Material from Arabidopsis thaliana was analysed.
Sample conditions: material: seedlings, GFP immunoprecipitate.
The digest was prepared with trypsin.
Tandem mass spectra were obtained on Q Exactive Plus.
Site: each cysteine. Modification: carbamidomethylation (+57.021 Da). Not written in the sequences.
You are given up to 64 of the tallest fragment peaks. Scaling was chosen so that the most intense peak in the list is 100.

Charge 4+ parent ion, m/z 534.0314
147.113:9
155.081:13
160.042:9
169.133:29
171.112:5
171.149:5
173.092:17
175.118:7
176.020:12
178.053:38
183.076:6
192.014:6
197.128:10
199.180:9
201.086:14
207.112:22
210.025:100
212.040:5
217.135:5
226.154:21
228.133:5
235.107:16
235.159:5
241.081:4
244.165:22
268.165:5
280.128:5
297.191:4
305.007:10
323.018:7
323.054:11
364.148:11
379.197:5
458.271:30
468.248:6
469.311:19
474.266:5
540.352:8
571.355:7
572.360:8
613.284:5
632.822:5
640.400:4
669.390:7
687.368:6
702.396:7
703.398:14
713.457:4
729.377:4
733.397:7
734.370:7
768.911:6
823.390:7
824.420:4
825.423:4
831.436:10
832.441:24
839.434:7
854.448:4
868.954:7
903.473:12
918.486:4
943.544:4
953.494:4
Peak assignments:
y1 +K: 147.113
y2 +P: 244.165
y4 +PK: 469.311
y4(2+): 235.159
y5 +A: 540.352
y6 +E: 669.390
y13(2+): 733.397
y14(2+) +A: 768.911
y16(2+) +AE: 868.954
y17(2+) +V: 918.486
b2 +EA: 201.086
b5 +PVA: 468.248
y2-H2O: 226.154
b2-H2O: 183.076
b3-H2O: 280.128
b4-H2O: 379.197
a2: 173.092
int. APV: 268.165
int. APK: 297.191
Best match: EAPVAEAPKLAEEEEAPKPK 99%
Modified residues: none
Chemical formula: C94H153N23O33
Precursor error: -1.7 ppm
Share of listed intensity explained: 25%
Backbone bonds with an ion: 11 of 19
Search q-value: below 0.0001
Protein: Probable elongation factor 1-gamma 1 (At1g09640, O04487)
Protein positions: 234-253
Neutral mass: 2132.096 Da